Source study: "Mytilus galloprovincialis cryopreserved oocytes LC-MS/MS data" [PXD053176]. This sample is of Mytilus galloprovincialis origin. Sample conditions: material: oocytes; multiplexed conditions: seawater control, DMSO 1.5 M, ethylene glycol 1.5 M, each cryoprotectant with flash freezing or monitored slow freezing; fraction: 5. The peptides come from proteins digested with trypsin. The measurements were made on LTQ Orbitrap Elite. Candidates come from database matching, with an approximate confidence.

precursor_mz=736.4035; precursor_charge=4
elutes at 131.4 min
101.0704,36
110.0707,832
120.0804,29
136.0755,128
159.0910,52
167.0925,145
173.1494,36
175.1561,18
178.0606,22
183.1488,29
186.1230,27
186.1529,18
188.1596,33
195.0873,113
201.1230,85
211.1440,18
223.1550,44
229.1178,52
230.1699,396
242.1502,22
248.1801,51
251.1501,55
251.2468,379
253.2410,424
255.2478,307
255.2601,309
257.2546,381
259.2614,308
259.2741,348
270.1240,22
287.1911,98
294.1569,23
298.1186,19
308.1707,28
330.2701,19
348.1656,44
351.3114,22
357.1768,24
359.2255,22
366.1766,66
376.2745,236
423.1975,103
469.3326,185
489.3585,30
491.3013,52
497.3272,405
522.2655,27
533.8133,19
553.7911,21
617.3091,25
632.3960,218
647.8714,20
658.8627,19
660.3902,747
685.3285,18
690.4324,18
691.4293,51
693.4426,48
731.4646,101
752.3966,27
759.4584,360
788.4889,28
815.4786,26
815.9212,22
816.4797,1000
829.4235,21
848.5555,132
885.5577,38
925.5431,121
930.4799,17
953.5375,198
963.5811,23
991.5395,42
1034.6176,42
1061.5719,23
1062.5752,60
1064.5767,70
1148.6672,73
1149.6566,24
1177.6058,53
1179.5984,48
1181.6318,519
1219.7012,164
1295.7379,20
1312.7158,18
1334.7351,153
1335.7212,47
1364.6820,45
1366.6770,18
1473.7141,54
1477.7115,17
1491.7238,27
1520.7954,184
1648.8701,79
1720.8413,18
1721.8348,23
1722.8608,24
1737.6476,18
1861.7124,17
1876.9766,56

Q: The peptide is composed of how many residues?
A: Length: 20 residues.

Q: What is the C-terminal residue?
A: K, that is, lysine.

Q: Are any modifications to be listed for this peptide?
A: Yes, specifically a TMT 6/10/11-plex tag on the N-terminus, a TMT 6/10/11-plex tag on K18 and a TMT 6/10/11-plex tag on K20.

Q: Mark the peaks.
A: y1 +K(+229.16) = 376.27, y2 +D = 491.30, y3 +K(+229.16) = 848.56, y4 +D = 963.58, y5 +A = 1034.62, y6 +N = 1148.67, y7 +A = 1219.70, y8 +D = 1334.74, y9 +W = 1520.80, y10 +Q = 1648.87, y12 +DI = 1876.98, b1 +(+229.16)-G = 287.19, b3 +PI = 497.33, b4 +Y = 660.39, b5 +V = 759.46, b6 +G = 816.48, b7 +H = 953.54, b8++ +L = 533.81, b10++ +DI = 647.87, y8-H2O++ = 658.86, y9-NH3++ = 752.40, y12-NH3++ = 930.48, a3 = 469.33, a4 = 632.40, a5 = 731.46, a6 = 788.49, a7 = 925.54, GH-CO internal = 167.09, PI-CO internal = 183.15, GH internal = 195.09, LD-CO internal = 201.12, PI internal = 211.14, HL-CO internal = 223.16, LD internal = 229.12, IQ internal = 242.15, HL internal = 251.15, VGH internal = 294.16, GHL internal = 308.17, DIQ internal = 357.18, HLD internal = 366.18, GHLD internal = 423.20, immonium Q = 101.07, immonium H = 110.07, immonium Y = 136.08, immonium W = 159.09, tag ion = 230.17

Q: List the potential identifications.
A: (+229.16)-GPIYVGHLDIQWDANADK(+229.16)DK(+229.16)
ID confidence: 99%
Could also be: none found